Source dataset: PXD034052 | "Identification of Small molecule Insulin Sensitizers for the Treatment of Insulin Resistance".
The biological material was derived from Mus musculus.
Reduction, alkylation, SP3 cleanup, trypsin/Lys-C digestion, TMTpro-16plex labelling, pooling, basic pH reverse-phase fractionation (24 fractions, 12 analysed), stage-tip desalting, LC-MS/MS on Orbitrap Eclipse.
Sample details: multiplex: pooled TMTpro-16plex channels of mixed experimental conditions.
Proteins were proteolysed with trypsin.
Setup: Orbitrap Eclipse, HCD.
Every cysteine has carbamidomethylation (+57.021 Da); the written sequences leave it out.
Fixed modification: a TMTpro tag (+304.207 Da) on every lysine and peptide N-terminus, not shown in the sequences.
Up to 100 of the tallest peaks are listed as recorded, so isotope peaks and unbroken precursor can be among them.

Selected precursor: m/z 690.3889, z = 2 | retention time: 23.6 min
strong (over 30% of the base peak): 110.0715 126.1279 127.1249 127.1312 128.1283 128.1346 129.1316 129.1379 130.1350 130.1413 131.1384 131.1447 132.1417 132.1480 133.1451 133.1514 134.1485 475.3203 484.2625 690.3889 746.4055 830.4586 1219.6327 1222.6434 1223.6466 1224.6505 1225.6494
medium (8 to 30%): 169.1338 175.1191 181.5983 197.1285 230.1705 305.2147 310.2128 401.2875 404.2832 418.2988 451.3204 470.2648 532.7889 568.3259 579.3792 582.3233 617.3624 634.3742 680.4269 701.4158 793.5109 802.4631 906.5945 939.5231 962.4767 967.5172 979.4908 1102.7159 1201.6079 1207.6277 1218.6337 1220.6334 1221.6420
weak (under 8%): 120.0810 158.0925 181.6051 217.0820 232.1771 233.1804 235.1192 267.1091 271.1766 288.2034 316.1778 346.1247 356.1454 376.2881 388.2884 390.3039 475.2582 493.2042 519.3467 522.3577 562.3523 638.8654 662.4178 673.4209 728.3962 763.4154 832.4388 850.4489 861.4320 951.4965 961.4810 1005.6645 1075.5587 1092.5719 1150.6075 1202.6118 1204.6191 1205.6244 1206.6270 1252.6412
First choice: LTDESEILR
Match confidence: 99%
Other candidates: nothing close
Share of listed intensity explained: 53%
Cleavages seen: 8 of 8
Neutral mass: 1378.763 Da
Residues the ladder does not order: none
Peaks accounted for:
- reporter, 126.13
- reporter, 127.12
- reporter, 127.13
- reporter, 128.13
- reporter, 128.13
- reporter, 129.13
- reporter, 129.14
- reporter, 130.14
- reporter, 130.14
- reporter, 131.14
- reporter, 131.14
- reporter, 132.14
- reporter, 132.15
- reporter, 133.15
- reporter, 133.15
- reporter, 134.15
- y1-NH3, 158.09
- y1, 175.12
- y2-NH3, 271.18
- y2, 288.20
- cleaved tag, 305.21
- a1, 390.30
- y3, 401.29
- b1, 418.30
- b2, 519.35
- y5, 617.36
- b3, 634.37
- precursor 2+, 690.39
- y6-H2O, 728.40
- y6, 746.41
- b4, 763.42
- b5-H2O, 832.44
- b5, 850.45
- y7, 861.43
- a6, 951.50
- b6-H2O, 961.48
- y8, 962.48
- b6, 979.49
- b7, 1092.57